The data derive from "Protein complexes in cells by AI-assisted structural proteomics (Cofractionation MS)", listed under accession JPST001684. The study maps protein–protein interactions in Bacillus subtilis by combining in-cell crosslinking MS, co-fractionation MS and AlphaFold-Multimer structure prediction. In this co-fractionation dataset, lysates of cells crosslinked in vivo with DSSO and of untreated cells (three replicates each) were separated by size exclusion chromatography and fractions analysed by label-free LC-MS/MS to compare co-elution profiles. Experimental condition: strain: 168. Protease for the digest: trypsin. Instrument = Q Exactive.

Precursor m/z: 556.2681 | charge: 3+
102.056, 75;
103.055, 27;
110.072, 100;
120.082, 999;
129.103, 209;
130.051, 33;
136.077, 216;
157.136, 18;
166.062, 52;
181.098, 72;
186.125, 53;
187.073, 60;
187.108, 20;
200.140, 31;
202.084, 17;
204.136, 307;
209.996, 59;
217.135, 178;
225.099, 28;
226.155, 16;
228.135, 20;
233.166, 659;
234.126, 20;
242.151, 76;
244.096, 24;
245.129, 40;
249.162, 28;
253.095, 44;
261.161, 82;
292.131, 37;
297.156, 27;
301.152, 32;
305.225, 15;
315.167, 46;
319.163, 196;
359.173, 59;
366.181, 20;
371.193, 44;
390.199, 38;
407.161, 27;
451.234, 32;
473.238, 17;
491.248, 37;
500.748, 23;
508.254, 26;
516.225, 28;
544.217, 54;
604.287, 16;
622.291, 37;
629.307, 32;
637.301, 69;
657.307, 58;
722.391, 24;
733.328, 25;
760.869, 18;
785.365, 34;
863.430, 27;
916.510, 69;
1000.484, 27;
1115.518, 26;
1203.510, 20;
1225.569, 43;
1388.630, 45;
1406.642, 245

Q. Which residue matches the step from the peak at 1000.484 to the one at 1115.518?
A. The residue mass of aspartate (D) is 115.027, which matches the gap of 115.034.

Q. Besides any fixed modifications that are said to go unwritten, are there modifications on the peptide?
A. Yes. To be listed: deamidation on N12.

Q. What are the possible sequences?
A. FIYQDHIQMTAN[+0.9840]GK (0.99)

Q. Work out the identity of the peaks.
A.
110.072: imm(H)
120.082: imm(F)
129.103: y1-18
136.077: imm(Y)
186.125: y2-18
187.073: int. AN[+0.9840]
187.108: y2-17
204.136: y2
225.099: int. DH-28
233.166: a2
242.151: int. IQ
244.096: int. QD
253.095: int. DH
261.161: b2
292.131: int. YQ
301.152: y3-18
319.163: y3
366.181: int. DHI
390.199: y4
473.238: y5-18
491.248: y5
500.748: y9^2
544.217: int. YQDH
622.291: y6
733.328: y7-17
863.430: y8
1000.484: y9
1115.518: y10
1225.569: y11-18
1388.630: y12-18
1406.642: y12